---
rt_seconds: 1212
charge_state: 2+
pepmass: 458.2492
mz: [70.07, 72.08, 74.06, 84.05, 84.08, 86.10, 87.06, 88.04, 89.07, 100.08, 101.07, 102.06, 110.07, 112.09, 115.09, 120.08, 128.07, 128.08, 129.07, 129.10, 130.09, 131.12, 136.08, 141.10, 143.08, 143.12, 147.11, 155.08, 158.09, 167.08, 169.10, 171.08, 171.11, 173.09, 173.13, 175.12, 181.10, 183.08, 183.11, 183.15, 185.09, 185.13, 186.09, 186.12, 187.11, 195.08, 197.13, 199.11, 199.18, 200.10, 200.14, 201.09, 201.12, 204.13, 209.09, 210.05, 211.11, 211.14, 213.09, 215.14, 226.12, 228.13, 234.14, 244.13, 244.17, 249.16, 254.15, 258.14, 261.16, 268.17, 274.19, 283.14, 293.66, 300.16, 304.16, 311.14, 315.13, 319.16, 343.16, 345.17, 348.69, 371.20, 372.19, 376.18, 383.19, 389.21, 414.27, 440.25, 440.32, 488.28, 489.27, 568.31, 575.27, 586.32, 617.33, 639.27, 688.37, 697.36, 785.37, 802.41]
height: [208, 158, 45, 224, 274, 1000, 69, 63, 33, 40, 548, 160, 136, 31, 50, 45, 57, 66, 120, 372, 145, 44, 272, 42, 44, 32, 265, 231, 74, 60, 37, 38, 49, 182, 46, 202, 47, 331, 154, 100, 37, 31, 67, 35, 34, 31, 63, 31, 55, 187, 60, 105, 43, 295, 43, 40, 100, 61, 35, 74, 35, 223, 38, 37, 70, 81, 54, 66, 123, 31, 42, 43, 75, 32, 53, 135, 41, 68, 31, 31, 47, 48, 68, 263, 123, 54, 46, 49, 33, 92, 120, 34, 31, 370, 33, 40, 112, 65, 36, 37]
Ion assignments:
  147.11 y1
  261.16 y2
  389.21 y3
  488.28 y4
  617.33 y5
  688.37 y6
  802.41 y7
  228.13 b2
  129.10 y1-H2O
  130.09 y1-NH3
  244.13 y2-NH3
  371.20 y3-H2O
  372.19 y3-NH3
  211.11 b2-NH3
  200.14 a2
  300.16 internal AEV
  315.13 internal NAE
  72.08 V immonium
  84.05 E-H2O immonium
  84.08 K-NH3 immonium
  86.10 L/I immonium
  87.06 N immonium
  101.07 Q immonium
  102.06 E immonium
Proposed sequence: LNAEVQNK
Confidence: very high, 98%
Modifications: none | Calculated mass: 914.4821 Da | Mass error: +1.9 ppm | Matched intensity: 41% | Backbone bonds with an ion: 7 of 7 | Precursor neutral mass: 914.484 Da | Residues the ladder does not order: none

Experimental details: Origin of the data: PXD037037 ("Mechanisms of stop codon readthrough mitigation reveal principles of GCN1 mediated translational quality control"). The study's record names Caenorhabditis elegans and Homo sapiens. The enzyme used for digestion was trypsin. Spectra were acquired by HCD fragmentation; the instrument was Q Exactive HF.